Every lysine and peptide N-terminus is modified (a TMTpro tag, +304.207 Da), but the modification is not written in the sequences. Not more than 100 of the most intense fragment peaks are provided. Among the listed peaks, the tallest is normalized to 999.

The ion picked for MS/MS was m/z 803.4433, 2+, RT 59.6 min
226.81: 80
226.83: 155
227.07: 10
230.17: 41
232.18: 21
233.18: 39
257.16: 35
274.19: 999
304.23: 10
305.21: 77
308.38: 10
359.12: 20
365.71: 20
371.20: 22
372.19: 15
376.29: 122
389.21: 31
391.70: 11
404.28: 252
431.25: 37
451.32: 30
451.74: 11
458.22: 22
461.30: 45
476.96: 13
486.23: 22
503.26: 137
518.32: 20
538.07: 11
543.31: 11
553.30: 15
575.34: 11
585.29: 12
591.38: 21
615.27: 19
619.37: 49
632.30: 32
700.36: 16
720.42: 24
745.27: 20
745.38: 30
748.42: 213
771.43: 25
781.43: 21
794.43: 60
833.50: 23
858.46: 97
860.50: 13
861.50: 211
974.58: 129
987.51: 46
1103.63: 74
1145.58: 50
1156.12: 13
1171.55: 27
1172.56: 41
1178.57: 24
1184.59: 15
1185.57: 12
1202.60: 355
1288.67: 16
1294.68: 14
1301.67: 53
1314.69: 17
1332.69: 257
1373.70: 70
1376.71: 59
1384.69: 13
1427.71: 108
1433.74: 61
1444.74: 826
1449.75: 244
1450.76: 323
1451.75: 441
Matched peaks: y2 (274.19), y3 (389.21), y4 (503.26), y5 (632.30), y6 (745.38), y7 (858.46), y8 (987.51), y10 (1145.58), y11 (1202.60), b1 (404.28), b2 (461.30), b3 (518.32), b4 (619.37), b5 (748.42), b6 (861.50), b7 (974.58), b8 (1103.63), b10 (1332.69), y2-NH3 (257.16), y3-H2O (371.20), y3-NH3 (372.19), y4-NH3 (486.23), y5-NH3 (615.27), y11-H2O (1184.59), y11-NH3 (1185.57), b10-H2O (1314.69), a1 (376.29), a4 (591.38), a5 (720.42), a6 (833.50), prec-H2O++ (794.43), internal END (359.12), intact tag (305.21)
Possible peptides:
* VGGTELIENDVR (confident)
Modifications: only the fixed ones
Molecular formula: C62[13C]7H117N17[15N]2O24
Error: +1.6 ppm
Cleavages seen: 10 of 11
Order not fixed by the main ion series: V11-R12

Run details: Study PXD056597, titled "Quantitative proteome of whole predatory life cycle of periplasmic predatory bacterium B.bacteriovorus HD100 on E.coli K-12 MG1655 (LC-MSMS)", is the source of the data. Sample: Bdellovibrio bacteriovorus HD100. Recorded for this sample: strain: HD100 and K-12 MG1655; material: cell pellet; genotype: wild type; medium: Ca/HEPES buffer. The peptides come from proteins digested with trypsin. The experiment used Orbitrap Fusion Lumos as its mass spectrometer.